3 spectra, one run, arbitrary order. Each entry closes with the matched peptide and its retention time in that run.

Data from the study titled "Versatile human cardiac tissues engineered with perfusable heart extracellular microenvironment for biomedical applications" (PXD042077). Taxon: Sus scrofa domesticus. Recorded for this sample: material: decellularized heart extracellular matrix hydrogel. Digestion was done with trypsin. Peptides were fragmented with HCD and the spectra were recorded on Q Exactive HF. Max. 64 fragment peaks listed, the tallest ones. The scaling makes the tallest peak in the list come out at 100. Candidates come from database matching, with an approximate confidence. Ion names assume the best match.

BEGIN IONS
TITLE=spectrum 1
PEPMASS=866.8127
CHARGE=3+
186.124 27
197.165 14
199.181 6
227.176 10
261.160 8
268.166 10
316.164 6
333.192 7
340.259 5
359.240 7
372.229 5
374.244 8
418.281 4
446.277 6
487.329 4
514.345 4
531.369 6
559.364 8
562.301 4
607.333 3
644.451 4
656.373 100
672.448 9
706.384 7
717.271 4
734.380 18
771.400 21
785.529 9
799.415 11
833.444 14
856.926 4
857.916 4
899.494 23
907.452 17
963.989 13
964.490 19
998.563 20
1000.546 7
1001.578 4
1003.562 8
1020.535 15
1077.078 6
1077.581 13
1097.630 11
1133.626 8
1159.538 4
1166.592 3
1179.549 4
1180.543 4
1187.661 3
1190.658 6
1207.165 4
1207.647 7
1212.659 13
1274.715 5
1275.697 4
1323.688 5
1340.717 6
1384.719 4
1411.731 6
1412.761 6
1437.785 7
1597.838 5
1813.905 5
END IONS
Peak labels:
mz,ion
359.240,y3 +ALR
656.373,y6 +PAE
771.400,y7 +D
899.494,y8 +K
998.563,y9 +V
1097.630,y10 +V
1212.659,y11 +D
1340.717,y12 +Q
706.384,y13++ +A
799.415,y15++ +GE
856.926,y16++ +D
1813.905,y17 +T
907.452,y17++
963.989,y18++ +I
1077.078,y20++ +IL
1133.626,y21++ +L
1207.165,y22++ +F
186.124,b1 +[Carbamidomethyl]-K
333.192,b2 +F
446.277,b3 +L
559.364,b4 +I
672.448,b5 +L
785.529,b6 +I
1187.661,b10
1323.688,y12-NH3
316.164,b2-NH3
418.281,a3
531.369,a4
644.451,a5
199.181,int(LI-CO)
227.176,int(LI)
261.160,int(FL)
340.259,int(LIL)
374.244,int(FLI)
487.329,int(FLIL)
964.490,y18++ iso1
1077.581,y20++ iso1
Peptide call: [Carbamidomethyl]-KFLILITDGEAQDVVKDPAEALR
Confidence: 0.85
Not ruled out: another sequence or form [0.15]
Recorded at 42.2 min

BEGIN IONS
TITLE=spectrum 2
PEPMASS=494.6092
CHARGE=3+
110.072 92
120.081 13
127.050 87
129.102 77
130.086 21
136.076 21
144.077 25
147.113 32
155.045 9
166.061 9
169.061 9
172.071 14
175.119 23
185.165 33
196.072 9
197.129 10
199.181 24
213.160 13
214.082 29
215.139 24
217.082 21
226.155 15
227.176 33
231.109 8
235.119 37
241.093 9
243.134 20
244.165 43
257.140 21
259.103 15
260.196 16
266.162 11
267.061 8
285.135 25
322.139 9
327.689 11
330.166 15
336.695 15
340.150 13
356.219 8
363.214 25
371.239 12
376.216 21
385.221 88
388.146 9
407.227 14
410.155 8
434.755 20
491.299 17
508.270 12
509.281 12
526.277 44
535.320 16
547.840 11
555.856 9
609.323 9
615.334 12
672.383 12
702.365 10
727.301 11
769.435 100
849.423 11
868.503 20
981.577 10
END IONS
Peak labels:
mz,ion
147.113,y1 +K
244.165,y2 +P
407.227,y3 +Y
535.320,y4 +K
672.383,y5 +H
336.695,y5++
769.435,y6 +P
385.221,y6++
868.503,y7 +V
434.755,y7++
981.577,y8 +I
491.299,y8++
547.840,y9++ +I
172.071,b1 +[Carbamidomethyl]-N
259.103,b2 +S
388.146,b3 +E
129.102,y1-H2O
130.086,y1-NH3
226.155,y2-H2O
241.093,b2-H2O
144.077,a1
231.109,a2
185.165,int(IV-CO)
197.129,int(VP)
199.181,int(II-CO)
213.160,int(IV)
215.139,int(EI-CO)
217.082,int(SE)
227.176,int(II)
235.119,int(PH)
243.134,int(EI)
266.162,int(HK)
330.166,int(SEI)
356.219,int(EII)
363.214,int(PHK)
526.277,int(PHKY)
110.072,imm(H)
136.076,imm(Y)
Peptide call: [Carbamidomethyl]-NSEIIVPHKYPK
Confidence: 0.85
Not ruled out: another sequence or form [0.15]
Recorded at 29.8 min

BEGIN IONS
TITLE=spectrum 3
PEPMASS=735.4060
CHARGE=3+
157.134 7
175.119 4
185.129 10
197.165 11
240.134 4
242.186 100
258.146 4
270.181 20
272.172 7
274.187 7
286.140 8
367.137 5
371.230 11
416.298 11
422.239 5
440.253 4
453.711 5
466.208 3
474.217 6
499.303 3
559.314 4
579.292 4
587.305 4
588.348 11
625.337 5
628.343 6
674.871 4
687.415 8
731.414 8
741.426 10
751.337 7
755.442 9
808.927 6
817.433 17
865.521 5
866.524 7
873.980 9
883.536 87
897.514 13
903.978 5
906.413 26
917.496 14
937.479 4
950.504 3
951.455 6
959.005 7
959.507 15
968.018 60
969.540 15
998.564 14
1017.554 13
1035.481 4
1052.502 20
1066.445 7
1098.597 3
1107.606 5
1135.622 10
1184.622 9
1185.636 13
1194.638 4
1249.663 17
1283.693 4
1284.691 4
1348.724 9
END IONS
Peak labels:
mz,ion
416.298,y3 +RLK
588.348,y5 +GD
687.415,y6 +V
883.536,y8 +PV
998.564,y9 +D
1135.622,y10 +H
1249.663,y11 +N
625.337,y11++
1348.724,y12 +V
674.871,y12++
731.414,y13++ +I
817.433,y15++ +GD
873.980,y16++ +I
917.496,y17++ +S
968.018,y18++ +T
1017.554,y19++ +V
270.181,b2 +[Carbamidomethyl]-LV
371.230,b3 +T
865.521,y8-H2O
559.314,y10-H2O++
959.005,y18-H2O++
959.507,y18-NH3++
440.253,b4-H2O
242.186,a2
240.134,int(SIG-H2O)
258.146,int(SIG)
286.140,int(IGD)
367.137,int(NHD)
466.208,int(VNHD)
Peptide call: [Carbamidomethyl]-LVTSIGDIVNHDPVVGDRLK
Confidence: 0.85
Not ruled out: another sequence or form [0.15]
Recorded at 38.7 min